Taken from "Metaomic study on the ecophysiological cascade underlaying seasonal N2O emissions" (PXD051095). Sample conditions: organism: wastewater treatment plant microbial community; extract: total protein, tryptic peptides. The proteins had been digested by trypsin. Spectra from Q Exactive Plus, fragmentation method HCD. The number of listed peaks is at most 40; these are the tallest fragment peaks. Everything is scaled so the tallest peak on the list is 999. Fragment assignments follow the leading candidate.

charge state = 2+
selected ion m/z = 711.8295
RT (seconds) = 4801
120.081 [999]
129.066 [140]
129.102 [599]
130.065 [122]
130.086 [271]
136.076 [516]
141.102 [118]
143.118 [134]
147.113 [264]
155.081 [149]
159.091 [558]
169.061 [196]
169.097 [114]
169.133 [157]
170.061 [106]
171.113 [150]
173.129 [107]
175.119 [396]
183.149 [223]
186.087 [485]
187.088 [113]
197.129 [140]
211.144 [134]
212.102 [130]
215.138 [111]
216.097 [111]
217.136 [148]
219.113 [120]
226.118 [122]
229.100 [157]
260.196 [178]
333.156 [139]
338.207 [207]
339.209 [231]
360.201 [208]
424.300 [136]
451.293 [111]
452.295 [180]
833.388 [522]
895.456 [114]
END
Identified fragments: Imm-F at 120.081, Imm-W at 159.091, y8 at 833.388, b2 at 186.087, y1 at 175.119, y3 at 360.201, b2-NH3 at 169.061, b3 at 333.156
Likeliest peptide: GQFAWPGFGDNAR - highly likely, 90%
Modifications: none
Elemental formula: C65H87N19O18
Theoretical neutral mass: 1421.6476 Da
Mass error: -2.2 ppm
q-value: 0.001
Protein match: Phosphoenolpyruvate carboxykinase [GTP] (pckG, A0A5S4ER61)
Residues: 512-524
Neutral mass: 1421.644 Da